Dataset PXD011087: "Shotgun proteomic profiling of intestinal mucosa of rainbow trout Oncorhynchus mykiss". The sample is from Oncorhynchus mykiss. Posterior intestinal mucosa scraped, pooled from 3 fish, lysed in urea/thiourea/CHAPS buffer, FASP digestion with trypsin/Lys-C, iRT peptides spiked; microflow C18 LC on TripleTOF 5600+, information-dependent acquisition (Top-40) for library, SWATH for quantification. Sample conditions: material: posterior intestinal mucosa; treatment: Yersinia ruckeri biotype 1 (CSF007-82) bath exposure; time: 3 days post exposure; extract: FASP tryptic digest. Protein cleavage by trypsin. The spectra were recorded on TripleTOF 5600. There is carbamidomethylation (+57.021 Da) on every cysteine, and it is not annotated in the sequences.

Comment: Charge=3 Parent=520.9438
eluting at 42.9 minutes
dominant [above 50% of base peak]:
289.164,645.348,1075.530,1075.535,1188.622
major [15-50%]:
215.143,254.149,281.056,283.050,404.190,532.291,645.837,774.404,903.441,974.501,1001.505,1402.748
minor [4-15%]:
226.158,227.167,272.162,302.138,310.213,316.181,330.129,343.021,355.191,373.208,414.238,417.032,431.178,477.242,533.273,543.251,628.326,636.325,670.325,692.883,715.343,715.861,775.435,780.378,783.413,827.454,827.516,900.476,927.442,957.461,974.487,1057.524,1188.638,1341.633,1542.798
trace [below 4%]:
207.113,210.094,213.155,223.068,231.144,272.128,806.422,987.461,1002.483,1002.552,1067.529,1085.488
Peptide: GTITITAEEIKDNR (0.99)
Mods: none; Precursor error: -3.8 ppm; Backbone bonds with an ion: 10 of 13; Observed mass: 1559.810 Da
Peak assignments: 645.348 = y11++; 1075.535 = y9+; 1188.622 = y10+; 289.164 = y2+; 774.404 = y6+; 1402.748 = y12+; 254.149 = b3-H2O+; 903.441 = y7+; 404.190 = y3+; 532.291 = y4+; 974.487 = y8+; 431.178 = TAEE internal; 355.191 = b4-H2O+; 957.461 = y8-NH3+; 636.325 = y11-H2O++; 1057.524 = y9-H2O+; 330.129 = AEE internal; 272.162 = b3+; 373.208 = b4+; 628.326 = b12-NH3++; 692.883 = y12-H2O++